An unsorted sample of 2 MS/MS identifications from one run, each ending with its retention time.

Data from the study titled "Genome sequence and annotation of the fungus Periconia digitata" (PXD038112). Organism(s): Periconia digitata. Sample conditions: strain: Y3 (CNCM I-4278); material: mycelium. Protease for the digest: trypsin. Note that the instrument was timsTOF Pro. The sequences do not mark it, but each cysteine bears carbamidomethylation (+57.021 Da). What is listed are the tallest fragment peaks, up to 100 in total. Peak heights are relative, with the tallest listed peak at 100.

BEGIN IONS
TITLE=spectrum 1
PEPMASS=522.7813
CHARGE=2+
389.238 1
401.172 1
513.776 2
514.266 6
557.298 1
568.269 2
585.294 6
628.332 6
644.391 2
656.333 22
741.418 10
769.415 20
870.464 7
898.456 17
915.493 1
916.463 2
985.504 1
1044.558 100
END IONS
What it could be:
- REDLAALEK [0.99]
Labelled peaks: {"389.238": "y3", "401.172": "b3", "513.776": "precursor-H2O++", "514.266": "b4", "557.298": "a5", "568.269": "b5-NH3", "585.294": "b5", "628.332": "a6", "644.391": "y6", "656.333": "b6", "741.418": "y7-H2O", "769.415": "b7", "870.464": "y8-H2O", "898.456": "b8", "1044.558": "precursor"}
Recorded at 12.5 min

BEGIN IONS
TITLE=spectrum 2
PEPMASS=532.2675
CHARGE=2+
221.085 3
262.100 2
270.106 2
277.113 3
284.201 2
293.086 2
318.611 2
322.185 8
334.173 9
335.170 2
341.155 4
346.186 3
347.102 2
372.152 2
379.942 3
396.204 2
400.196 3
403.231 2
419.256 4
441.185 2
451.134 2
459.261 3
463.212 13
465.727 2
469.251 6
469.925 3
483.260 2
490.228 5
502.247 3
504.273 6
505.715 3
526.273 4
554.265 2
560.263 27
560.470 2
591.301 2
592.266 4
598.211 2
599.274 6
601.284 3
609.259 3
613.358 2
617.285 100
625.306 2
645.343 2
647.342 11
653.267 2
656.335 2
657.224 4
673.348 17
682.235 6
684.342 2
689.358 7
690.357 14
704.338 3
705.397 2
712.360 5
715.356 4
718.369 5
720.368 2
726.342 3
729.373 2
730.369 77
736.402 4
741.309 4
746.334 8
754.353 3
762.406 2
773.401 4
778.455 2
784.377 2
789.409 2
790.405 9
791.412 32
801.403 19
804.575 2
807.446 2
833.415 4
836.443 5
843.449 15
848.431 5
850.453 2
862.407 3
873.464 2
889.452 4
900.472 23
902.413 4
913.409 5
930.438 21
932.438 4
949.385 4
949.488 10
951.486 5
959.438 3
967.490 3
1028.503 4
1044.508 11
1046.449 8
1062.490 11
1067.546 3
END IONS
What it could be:
- YGLLGPN(deam)GSGK [0.90]
Labelled peaks: {"270.106": "internal-GPN(deam)", "334.173": "b3", "463.212": "y5", "504.273": "b5", "560.263": "y6", "599.274": "y7-H2O", "617.285": "y7", "712.360": "y8-H2O", "730.369": "y8", "843.449": "y9", "900.472": "y10"}
Recorded at 22.4 min